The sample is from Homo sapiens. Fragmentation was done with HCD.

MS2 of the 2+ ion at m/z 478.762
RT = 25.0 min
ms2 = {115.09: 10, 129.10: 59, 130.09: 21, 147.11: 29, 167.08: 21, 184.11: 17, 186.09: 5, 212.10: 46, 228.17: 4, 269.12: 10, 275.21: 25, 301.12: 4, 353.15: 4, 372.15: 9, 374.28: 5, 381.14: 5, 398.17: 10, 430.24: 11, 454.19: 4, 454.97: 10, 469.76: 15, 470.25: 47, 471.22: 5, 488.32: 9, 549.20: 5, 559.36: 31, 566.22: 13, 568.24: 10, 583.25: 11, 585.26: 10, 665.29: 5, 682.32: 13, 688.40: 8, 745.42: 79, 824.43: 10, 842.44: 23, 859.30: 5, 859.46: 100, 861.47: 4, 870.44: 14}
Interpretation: PNGEANVKK (99%)
Mods: none
Elemental formula: C40H69N13O14
Monoisotopic mass: 955.5087 Da
Bonds covered: 8 of 8
Protein match: Serine/threonine-protein kinase STK11 (STK11, Q15831)
Location: 89-97
Organism: Homo sapiens
Observed mass: 955.509 Da
Explained peaks:
mz,ion
129.10,y1-H2O
130.09,y1-NH3
147.11,y1
184.11,a2
186.09,internal AN
212.10,b2
228.17,internal VK
269.12,b3
275.21,y2
301.12,internal NGE
372.15,internal NGEA
374.28,y3
381.14,b4-NH3
398.17,b4
430.24,y8²⁺
469.76,precursor-H2O²⁺
470.25,precursor-NH3²⁺
488.32,y4
559.36,y5
566.22,b6-NH3
583.25,b6
665.29,b7-NH3
682.32,b7
688.40,y6
745.42,y7
842.44,y8-NH3
859.46,y8